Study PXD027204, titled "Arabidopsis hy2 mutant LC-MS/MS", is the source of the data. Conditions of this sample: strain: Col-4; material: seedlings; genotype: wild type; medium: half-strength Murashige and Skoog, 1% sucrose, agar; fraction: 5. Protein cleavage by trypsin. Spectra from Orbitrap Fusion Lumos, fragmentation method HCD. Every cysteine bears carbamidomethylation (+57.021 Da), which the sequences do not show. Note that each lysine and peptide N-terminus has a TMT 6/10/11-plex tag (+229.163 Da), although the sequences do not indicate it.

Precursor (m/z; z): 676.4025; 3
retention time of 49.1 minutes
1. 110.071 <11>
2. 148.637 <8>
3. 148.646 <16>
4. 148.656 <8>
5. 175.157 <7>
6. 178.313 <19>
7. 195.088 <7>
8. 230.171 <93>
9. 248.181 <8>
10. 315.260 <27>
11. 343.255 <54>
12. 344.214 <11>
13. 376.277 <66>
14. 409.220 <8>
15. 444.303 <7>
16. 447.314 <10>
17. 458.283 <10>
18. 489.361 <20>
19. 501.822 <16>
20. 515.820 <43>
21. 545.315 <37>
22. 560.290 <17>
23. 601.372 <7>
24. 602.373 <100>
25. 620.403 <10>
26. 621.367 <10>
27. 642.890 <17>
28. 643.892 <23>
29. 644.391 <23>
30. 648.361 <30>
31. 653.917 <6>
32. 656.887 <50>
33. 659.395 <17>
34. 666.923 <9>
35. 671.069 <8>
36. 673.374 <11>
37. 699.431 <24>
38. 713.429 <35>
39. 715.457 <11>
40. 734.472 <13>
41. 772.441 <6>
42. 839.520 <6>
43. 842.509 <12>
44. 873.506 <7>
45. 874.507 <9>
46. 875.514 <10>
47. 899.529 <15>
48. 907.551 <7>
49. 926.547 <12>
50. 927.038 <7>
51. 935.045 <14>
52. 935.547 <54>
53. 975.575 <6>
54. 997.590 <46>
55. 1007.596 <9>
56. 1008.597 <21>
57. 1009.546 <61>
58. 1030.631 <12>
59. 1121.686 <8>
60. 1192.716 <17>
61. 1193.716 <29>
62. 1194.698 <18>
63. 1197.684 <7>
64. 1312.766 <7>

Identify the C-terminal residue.
K, lysine.

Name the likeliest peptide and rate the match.
#1 NSELKPGGAIPEK (0.90)

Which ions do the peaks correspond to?
- 376.277: y1
- 602.373: y3
- 715.457: y4
- 997.590: y8
- 734.472: y10²⁺
- 842.509: y12²⁺
- 344.214: b1
- 560.290: b3
- 673.374: b4
- 1030.631: b5
- 515.820: b5²⁺
- 621.367: b8²⁺
- 1312.766: b9
- 656.887: b9²⁺
- 713.429: b10²⁺
- 230.171: intact tag

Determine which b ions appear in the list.
b1, b3, b4, b5, b8, b9 and b10.